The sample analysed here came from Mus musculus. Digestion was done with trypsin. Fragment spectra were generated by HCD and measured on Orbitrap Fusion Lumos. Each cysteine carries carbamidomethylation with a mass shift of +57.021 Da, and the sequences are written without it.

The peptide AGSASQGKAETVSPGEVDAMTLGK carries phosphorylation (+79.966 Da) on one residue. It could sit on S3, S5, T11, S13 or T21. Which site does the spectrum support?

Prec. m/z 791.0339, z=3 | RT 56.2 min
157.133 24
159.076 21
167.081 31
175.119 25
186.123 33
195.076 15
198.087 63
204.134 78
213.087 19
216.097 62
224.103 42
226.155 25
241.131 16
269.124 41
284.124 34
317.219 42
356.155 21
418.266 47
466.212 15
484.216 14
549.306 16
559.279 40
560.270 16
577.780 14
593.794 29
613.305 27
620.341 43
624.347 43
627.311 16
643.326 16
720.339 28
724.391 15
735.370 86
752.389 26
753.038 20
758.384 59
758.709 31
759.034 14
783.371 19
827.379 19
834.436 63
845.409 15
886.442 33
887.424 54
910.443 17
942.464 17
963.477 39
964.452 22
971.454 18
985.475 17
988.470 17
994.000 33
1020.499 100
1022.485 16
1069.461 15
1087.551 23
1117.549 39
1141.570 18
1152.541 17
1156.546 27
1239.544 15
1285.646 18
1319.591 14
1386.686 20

With the modification at S13, the peptide reads AGSASQGKAETVS[Phospho]PGEVDAMTLGK. When tested against b11 at 988.470 and b12 at 1087.551, the placement at S13 holds and the placement at T11 does not. The observation of b10 at 887.424, b11 at 988.470 and b12 at 1087.551 is consistent with S13 and inconsistent with S5. y7 at 735.370, y8 at 834.436 and y10 at 1020.499 will fit S13 but will not fit T21.

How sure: very strong
Identified fragments: {"159.076": "internal SA", "186.123": "y2-H2O", "198.087": "b3-H2O", "204.134": "y2", "216.097": "b3", "269.124": "b4-H2O", "284.124": "internal PGE", "317.219": "y3", "356.155": "b5-H2O", "418.266": "y4", "484.216": "b6-H2O", "549.306": "y5", "559.279": "y11++", "593.794": "y12-H3PO4++", "620.341": "y6", "627.311": "b14-H3PO4++", "643.326": "y13-H3PO4++", "720.339": "b16-H3PO4++", "735.370": "y7", "758.384": "b9", "827.379": "b18-H3PO4++", "834.436": "y8", "886.442": "y18-H3PO4++", "887.424": "b10", "963.477": "y9", "971.454": "b11-NH3", "988.470": "b11", "994.000": "y20-H3PO4++", "1020.499": "y10", "1087.551": "b12", "1117.549": "y11", "1156.546": "b13-H3PO4", "1285.646": "y13-H3PO4", "1386.686": "y14-H3PO4"}